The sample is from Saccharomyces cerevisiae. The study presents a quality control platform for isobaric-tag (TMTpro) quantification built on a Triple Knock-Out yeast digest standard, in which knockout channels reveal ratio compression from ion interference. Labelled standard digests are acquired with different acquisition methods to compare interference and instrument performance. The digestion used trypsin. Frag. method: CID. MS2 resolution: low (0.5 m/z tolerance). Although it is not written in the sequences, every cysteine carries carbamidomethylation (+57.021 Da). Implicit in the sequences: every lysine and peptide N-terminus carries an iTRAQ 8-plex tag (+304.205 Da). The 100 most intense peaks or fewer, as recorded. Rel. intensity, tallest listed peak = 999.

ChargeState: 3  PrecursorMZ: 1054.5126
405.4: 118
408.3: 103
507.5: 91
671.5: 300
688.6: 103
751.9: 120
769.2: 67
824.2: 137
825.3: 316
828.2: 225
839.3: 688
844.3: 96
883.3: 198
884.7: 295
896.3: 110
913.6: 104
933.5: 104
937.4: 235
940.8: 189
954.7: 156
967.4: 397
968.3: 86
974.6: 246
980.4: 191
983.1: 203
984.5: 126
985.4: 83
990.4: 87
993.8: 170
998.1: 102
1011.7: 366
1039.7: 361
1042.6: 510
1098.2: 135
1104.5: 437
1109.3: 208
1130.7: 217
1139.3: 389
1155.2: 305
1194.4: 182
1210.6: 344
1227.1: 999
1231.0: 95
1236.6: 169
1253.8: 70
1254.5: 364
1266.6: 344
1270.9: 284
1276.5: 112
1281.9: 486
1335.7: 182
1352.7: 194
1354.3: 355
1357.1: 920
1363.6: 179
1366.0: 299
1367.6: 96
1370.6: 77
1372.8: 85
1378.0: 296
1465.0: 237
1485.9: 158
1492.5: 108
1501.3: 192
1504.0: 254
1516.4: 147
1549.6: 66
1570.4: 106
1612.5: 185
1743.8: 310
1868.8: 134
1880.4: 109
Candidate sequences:
- MAYVDVINAHMGADDDTTLDEEK: firm
PTMs: only the fixed ones
Chemical formula: C120[13C]14H213N33[15N]2O48S2
Monoisotopic mass: 3160.5154 Da
Precursor error: +0.2 ppm
Intensity explained: 33%
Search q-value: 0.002
Organism: Saccharomyces cerevisiae
Measured neutral mass: 3160.516 Da
Order taken from the database: A2-N8, G12-A13, E21-K23
Fragment ions: 408.3 = a1, 824.2 = y4, 839.3 = b13^2, 937.4 = y5, 940.8 = y14^2, 954.7 = b15^2, 1011.7 = b16^2, 1130.7 = y18-H2O^2, 1139.3 = y7 or y18^2, 1210.6 = b8, 1227.1 = b20^2, 1236.6 = y8-H2O, 1253.8 = a9, 1254.5 = y8, 1281.9 = b9, 1363.6 = y22^2, 1549.6 = b11, 1743.8 = y13